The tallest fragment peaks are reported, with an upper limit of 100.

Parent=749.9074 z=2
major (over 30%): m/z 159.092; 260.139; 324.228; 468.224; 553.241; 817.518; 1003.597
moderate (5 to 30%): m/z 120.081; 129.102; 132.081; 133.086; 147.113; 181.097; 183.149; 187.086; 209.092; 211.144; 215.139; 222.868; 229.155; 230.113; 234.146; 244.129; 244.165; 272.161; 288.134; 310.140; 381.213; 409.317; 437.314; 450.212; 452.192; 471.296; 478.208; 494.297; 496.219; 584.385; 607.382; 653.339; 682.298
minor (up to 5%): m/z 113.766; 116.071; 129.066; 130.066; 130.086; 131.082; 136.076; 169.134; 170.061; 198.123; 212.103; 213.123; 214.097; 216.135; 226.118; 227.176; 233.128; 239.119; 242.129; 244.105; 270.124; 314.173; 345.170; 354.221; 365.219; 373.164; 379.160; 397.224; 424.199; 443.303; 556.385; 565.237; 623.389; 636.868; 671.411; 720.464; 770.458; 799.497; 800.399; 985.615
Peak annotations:
| m/z | ion |
|---|---|
| 817.518 | y7 |
| 159.092 | immonium W |
| 468.224 | a4 |
| 1003.597 | y8 |
| 324.228 | internal-PLL |
| 260.139 | internal-TW-28 |
| 288.134 | internal-TW |
| 496.219 | b4 |
| 494.297 | y4 |
| 381.213 | y3 |
| 211.144 | internal-PL |
| 437.314 | internal-PLLL |
| 607.382 | y5 |
| 478.208 | b4-18 |
| 234.146 | y2 |
| 183.149 | internal-PL-28 |
| 584.385 | internal-PLLLF |
| 310.140 | b3 |
| 129.102 | y1-18 |
| 682.298 | b5 |
| 209.092 | b2 |
| 120.081 | immonium F |
| 147.113 | y1 |
| 181.097 | a2 |
| 270.124 | internal-TW-18 |
| 345.170 | internal-WW-28 |
| 720.464 | y6 |
| 216.135 | y2-18 |
| 227.176 | internal-LL |
| 397.224 | internal-WPL |
| 130.086 | y1-17 |
| 671.411 | internal-PLLLFS |
| 373.164 | internal-WW |
Interpretation: [-17.0265]-QPTWWPLLLFSK - 0.99
Modified residues: cyclisation to pyroglutamate on the N-terminus | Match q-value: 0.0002 | Protein match: non-reducing end alpha-L-arabinofuranosidase (BJF96_g8232, A0A2J8BUM0) | Position in protein: 376-387 | Species: Verticillium dahliae | Observed mass: 1497.800 Da | Order taken from the database: Q1-P2

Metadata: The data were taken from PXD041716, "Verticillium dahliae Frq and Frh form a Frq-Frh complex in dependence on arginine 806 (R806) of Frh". The analysed material came from Verticillium dahliae JR2. Sample conditions: strain: JR2; material: mycelium; medium: simulated xylem medium; time: 2 days; extract: GFP pull-down eluate. Protein digestion was performed with trypsin. Measurements were performed with Q Exactive HF as the instrument. Where isotope peaks gave a fragment's charge, it was converted to its singly charged m/z.